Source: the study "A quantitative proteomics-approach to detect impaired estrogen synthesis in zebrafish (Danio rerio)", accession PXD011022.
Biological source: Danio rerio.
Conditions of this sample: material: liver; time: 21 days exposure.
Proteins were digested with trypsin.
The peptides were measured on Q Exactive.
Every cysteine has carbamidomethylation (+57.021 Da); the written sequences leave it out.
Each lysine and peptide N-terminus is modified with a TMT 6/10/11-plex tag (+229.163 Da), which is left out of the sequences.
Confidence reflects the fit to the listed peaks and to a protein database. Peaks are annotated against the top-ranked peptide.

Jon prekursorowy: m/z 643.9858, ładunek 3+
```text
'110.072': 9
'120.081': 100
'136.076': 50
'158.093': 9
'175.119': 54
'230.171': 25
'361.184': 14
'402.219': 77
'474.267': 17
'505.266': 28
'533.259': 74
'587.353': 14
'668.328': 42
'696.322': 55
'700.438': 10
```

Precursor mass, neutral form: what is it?
It comes to 1928.936 Da, via (m/z − 1.00728) × 3.

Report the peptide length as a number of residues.
The peptide is 15 residues long.

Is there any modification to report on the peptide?
None to report.

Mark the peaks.
y1 = 175.119, y3 = 361.184, y4 = 474.267, y5 = 587.353, y6 = 700.438, b2 = 402.219, b3 = 533.259, b4 = 696.322, y1-NH3 = 158.093, a3 = 505.266, a4 = 668.328, immonium F = 120.081, immonium Y = 136.076, cleaved tag = 230.171

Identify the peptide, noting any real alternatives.
GDMYFNTGDLILADR
Est. probability: 99%